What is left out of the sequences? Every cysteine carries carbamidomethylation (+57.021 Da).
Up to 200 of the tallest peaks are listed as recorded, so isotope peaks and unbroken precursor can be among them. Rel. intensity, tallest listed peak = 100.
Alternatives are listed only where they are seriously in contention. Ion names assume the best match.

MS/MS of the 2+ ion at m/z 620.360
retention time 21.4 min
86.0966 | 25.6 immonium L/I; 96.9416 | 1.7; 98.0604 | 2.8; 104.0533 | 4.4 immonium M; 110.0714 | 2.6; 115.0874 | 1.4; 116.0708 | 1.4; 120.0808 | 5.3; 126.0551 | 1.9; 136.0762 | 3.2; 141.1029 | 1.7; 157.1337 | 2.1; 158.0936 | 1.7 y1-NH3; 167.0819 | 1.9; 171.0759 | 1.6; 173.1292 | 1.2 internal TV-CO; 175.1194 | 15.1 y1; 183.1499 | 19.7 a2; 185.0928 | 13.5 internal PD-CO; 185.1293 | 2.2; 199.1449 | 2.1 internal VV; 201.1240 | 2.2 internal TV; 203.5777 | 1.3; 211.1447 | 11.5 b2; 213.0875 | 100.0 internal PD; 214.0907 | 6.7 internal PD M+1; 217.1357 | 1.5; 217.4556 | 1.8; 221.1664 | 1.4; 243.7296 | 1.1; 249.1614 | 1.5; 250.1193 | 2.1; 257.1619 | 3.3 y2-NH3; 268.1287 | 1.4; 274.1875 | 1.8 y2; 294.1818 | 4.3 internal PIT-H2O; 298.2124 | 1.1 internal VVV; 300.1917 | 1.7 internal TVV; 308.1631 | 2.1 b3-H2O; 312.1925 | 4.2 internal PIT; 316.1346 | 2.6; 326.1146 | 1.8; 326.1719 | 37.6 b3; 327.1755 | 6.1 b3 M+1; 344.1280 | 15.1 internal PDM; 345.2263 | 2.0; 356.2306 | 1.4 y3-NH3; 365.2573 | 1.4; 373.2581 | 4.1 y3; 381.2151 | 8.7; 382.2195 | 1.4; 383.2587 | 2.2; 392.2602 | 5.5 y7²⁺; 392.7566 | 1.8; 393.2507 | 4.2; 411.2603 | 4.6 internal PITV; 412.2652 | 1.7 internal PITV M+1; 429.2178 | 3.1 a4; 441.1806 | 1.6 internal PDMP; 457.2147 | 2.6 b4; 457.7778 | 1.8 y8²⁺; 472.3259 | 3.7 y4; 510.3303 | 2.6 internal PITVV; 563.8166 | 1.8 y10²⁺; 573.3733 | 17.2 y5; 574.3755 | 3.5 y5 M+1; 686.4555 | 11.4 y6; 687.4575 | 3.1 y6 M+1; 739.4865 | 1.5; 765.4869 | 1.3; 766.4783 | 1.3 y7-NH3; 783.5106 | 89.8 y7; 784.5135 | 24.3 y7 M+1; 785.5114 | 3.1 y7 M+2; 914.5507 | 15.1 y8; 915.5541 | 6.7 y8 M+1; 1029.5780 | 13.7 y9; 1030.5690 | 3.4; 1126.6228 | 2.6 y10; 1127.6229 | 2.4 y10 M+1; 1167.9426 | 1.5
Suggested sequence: LPDMPITVVVR (0.99)
Modifications: none; Elemental formula: C56H98N14O15S; Calculated monoisotopic mass: 1238.7057 Da; Matched intensity: 87%; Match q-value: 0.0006; Order not shown by the fragments: none

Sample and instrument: Proteolytic enzyme: trypsin. The spectra come from Q Exactive, and fragmentation was by HCD.